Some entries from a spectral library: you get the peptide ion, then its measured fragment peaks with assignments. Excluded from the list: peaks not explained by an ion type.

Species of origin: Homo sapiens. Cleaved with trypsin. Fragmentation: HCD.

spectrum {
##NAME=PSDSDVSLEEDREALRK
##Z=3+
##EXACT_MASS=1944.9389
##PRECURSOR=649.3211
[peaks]
157.0973 = 17 "a2"
185.0923 = 14 "b2"
282.1086 = 4 "b3-18"
300.1188 = 8 "b3"
386.7428 = 7 "y6^2+"
405.1259 = 2 "internal-SDSD"
444.2570 = 4 "y7^2+"
484.1704 = 3 "b5-18"
487.3337 = 2 "y4"
502.1779 = 9 "b5"
508.7764 = 3 "y8^2+"
643.3182 = 4 "precursor-18^3+"
643.6506 = 5 "precursor-17^3+"
673.3585 = 13 "y11^2+"
673.8593 = 17 "y11^2+ 13C"
722.8918 = 18 "y12^2+"
723.3926 = 20 "y12^2+ 13C"
772.4781 = 2 "y6"
780.4052 = 8 "y13^2+"
780.9082 = 10 "y13^2+ 13C"
823.9218 = 20 "y14^2+"
824.4238 = 28 "y14^2+ 13C"
872.9255 = 6 "y15-17^2+"
881.4363 = 34 "y15^2+"
881.9360 = 51 "y15^2+ 13C"
915.9488 = 7 "y16-18^2+"
916.4453 = 12 "y16-17^2+"
924.9515 = 61 "y16^2+"
925.4519 = 100 "y16^2+ 13C"
}
Probability correct: 99%

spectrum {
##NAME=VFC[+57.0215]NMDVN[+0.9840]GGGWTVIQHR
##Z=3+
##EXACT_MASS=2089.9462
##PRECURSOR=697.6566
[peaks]
159.0918 = 34 "Imm-W"
175.1187 = 34 "y1"
219.1489 = 88 "a2"
246.0905 = 15 "internal-NM"
247.1444 = 31 "b2"
275.0797 = 42 "internal-C[+57.0215]N"
312.1765 = 44 "y2"
361.1152 = 17 "internal-NMD"
377.2209 = 13 "y6^2+"
406.1191 = 16 "internal-C[+57.0215]NM"
407.1741 = 18 "b3"
440.2354 = 63 "y3"
521.1486 = 32 "internal-C[+57.0215]NMD"
553.3196 = 100 "y4"
555.7906 = 26 "y10^2+"
613.3058 = 56 "y11^2+"
652.3877 = 56 "y5"
662.8407 = 32 "y12^2+"
720.3505 = 19 "y13^2+"
720.8557 = 23 "y13^2+ 13C"
753.4357 = 86 "y6"
842.8961 = 19 "y15^2+"
843.3918 = 23 "y15^2+ 13C"
922.9088 = 18 "y16^2+"
939.5148 = 16 "y7"
1053.5532 = 14 "y9"
1110.5768 = 31 "y10"
1225.6072 = 90 "y11"
1324.6703 = 13 "y12"
}
Probability correct: 99%

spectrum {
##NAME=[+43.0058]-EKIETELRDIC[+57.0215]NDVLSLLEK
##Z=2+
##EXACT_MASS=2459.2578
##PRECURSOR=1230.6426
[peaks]
129.1023 = 45 "y1-18"
130.0863 = 10 "y1-17"
147.1129 = 25 "y1"
201.1234 = 15 "internal-LS"
243.1335 = 11 "internal-IE"
258.1448 = 45 "y2-18"
276.1553 = 46 "y2"
296.1969 = 9 "internal-LSL-18"
301.1507 = 21 "b2"
314.2076 = 21 "internal-LSL"
371.2285 = 14 "y3-18"
389.2394 = 68 "y3"
390.1073 = 16 "internal-C[+57.0215]ND"
396.2239 = 13 "b3-18"
414.2345 = 26 "b3"
502.3230 = 35 "y4"
543.2780 = 11 "b4"
589.3555 = 69 "y5"
702.4385 = 31 "y6"
801.5059 = 19 "y7"
821.8734 = 25 "b13-17^2+"
830.3856 = 61 "b13^2+"
871.4095 = 11 "b14-17^2+"
879.9178 = 20 "b14^2+"
970.9753 = 19 "b16-18^2+"
971.4721 = 34 "b16-17^2+"
979.9753 = 9 "b16^2+"
1072.0568 = 9 "y18-17^2+"
1140.5520 = 10 "b9-17"
1157.5791 = 16 "b9"
1222.1237 = 58 "precursor-17^2+"
1222.6240 = 100 "precursor-17^2+ 13C"
1270.6654 = 15 "b10"
1527.7103 = 10 "b12-17"
1642.7358 = 25 "b13-17"
1659.7657 = 32 "b13"
1741.8112 = 9 "b14-17"
1758.8381 = 11 "b14"
1759.8298 = 14 "b14 13C"
1854.8821 = 10 "b15-17"
1855.8917 = 14 "b15-17 13C"
1871.9109 = 15 "b15"
1872.9200 = 19 "b15 13C"
1941.9230 = 9 "b16-17"
1958.9448 = 9 "b16"
}
Probability correct: 98%

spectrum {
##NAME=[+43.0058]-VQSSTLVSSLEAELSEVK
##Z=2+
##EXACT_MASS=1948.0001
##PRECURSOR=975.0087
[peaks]
130.0863 = 19 "y1-17"
143.0817 = 31 "b1"
147.1127 = 28 "y1"
215.1384 = 20 "internal-TL"
216.0984 = 19 "internal-QS"
243.1344 = 31 "internal-LE"
246.1813 = 62 "y2"
271.1399 = 79 "b2"
314.1710 = 19 "internal-LEA"
358.1718 = 100 "b3"
427.1946 = 36 "b4-18"
462.2577 = 41 "y4"
528.2431 = 68 "b5-18"
575.3405 = 32 "y5"
641.3268 = 75 "b6-18"
775.4211 = 35 "y7"
904.4675 = 26 "y8"
1104.5865 = 31 "y10"
1191.6200 = 61 "y11"
1290.6954 = 45 "y12"
}
Probability correct: 99%

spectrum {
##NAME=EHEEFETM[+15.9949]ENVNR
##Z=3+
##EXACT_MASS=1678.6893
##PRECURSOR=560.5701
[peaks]
110.0714 = 28 "Imm-H"
120.0808 = 44 "Imm-F"
175.1192 = 68 "y1"
249.0985 = 49 "b2-18"
259.0926 = 24 "internal-EE"
267.1091 = 54 "b2"
272.1363 = 20 "y2-17"
289.1617 = 34 "y2"
378.1406 = 33 "b3-18"
388.2306 = 38 "y3"
396.1501 = 40 "b3"
440.2035 = 9 "y7^2+"
502.2732 = 85 "y4"
507.1846 = 34 "b4-18"
525.1937 = 44 "b4"
543.2219 = 12 "internal-HEEF"
613.3073 = 28 "y5-18"
614.2921 = 19 "y5-17"
631.3156 = 100 "y5"
644.2684 = 16 "a5"
654.2551 = 22 "b5-18"
672.2632 = 39 "b5"
714.3548 = 15 "y6-64"
778.3561 = 18 "y6"
783.2979 = 23 "b6-18"
801.3041 = 32 "b6"
815.4060 = 19 "y7-64"
879.4033 = 10 "y7"
884.3427 = 18 "b7-18"
}
Probability correct: 99%